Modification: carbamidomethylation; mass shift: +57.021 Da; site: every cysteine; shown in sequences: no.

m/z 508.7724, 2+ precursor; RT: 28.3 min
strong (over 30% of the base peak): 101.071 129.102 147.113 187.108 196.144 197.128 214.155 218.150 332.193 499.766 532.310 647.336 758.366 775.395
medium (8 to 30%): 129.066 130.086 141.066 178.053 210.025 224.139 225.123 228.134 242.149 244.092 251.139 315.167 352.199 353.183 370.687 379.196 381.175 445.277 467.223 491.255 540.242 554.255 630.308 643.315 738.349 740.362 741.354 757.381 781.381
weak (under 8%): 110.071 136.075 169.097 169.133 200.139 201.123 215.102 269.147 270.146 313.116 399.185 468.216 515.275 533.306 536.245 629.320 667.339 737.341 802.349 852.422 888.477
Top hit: QLQDSLNAK 99%
Mods: none; Elemental formula: C42H73N13O16; Error: +0.4 ppm; Share of listed intensity explained: 63%; Bond coverage: 8 of 8; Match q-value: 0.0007; Residues whose order the peaks leave open: none
Peak identities:
* 101.071 = a1
* 129.102 = y1-H2O
* 130.086 = y1-NH3
* 147.113 = y1
* 200.139 = y2-H2O
* 201.123 = y2-NH3
* 214.155 = a2
* 218.150 = y2
* 224.139 = b2-H2O
* 225.123 = b2-NH3
* 228.134 = internal LN
* 242.149 = b2
* 244.092 = internal QD
* 315.167 = y3-NH3
* 332.193 = y3
* 352.199 = b3-H2O
* 353.183 = b3-NH3
* 379.196 = y7-H2O^2
* 445.277 = y4
* 467.223 = b4-H2O
* 499.766 = prec-H2O^2
* 532.310 = y5
* 554.255 = b5-H2O
* 629.320 = y6-H2O
* 630.308 = y6-NH3
* 647.336 = y6
* 667.339 = b6-H2O
* 757.381 = y7-H2O
* 758.366 = y7-NH3
* 775.395 = y7
* 781.381 = b7-H2O
* 852.422 = b8-H2O
* 888.477 = y8

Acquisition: The protease here was trypsin.